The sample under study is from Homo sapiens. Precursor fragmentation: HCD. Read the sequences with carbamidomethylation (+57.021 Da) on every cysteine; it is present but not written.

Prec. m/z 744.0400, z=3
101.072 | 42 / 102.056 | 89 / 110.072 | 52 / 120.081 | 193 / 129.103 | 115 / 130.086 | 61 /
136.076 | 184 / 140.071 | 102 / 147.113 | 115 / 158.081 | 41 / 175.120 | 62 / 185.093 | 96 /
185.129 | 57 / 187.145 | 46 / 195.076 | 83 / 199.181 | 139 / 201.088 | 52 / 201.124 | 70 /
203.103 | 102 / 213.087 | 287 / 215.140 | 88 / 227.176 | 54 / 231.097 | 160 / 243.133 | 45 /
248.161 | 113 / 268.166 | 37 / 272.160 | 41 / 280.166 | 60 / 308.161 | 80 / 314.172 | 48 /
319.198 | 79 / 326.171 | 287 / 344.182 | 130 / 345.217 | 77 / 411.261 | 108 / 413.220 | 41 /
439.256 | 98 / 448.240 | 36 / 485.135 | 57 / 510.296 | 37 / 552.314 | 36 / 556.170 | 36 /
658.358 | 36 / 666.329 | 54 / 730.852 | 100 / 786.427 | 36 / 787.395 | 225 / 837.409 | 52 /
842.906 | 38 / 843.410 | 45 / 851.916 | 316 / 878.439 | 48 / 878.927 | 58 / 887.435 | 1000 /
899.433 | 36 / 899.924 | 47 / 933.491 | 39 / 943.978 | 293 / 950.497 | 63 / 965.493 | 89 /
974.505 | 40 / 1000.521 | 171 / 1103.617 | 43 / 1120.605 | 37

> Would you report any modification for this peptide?
No modification to report.

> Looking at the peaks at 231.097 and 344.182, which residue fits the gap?
The difference is 113.085, which corresponds to leucine or isoleucine (L/I), residue mass 113.084.

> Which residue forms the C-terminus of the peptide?
K, lysine.

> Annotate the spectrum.
147.11 y1; 248.16 y2; 319.20 y3; 448.24 y4; 974.51 y8; 666.33 y11++; 730.85 y12++; 787.40 y13++; 851.92 y14++; 887.44 y15++; 943.98 y16++; 1000.52 y17++; 231.10 b2; 344.18 b3; 129.10 y1-H2O; 130.09 y1-NH3; 842.91 y14-H2O++; 843.41 y14-NH3++; 878.93 y15-NH3++; 213.09 b2-H2O; 326.17 b3-H2O; 439.26 b4-H2O; 510.30 b5-H2O; 102.06 a1; 203.10 a2; 185.13 int(IA); 187.15 int(TL-CO); 199.18 int(LI-CO); 201.09 int(AE); 215.14 int(TL); 227.18 int(LI); 243.13 int(EI); 314.17 int(IAE); 101.07 immonium Q

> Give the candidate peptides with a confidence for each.
ETLIAEIEELDRQNQEATK
Est. probability: 90%
Other contenders: none

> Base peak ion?
For m/z 887.435, the assignment is y15++: the last 15 residues (AEIEELDRQNQEATK), charge 2+.

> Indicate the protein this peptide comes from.
Thyroid receptor-interacting protein 11 (TRIP11, Q15643), residues 491 to 509.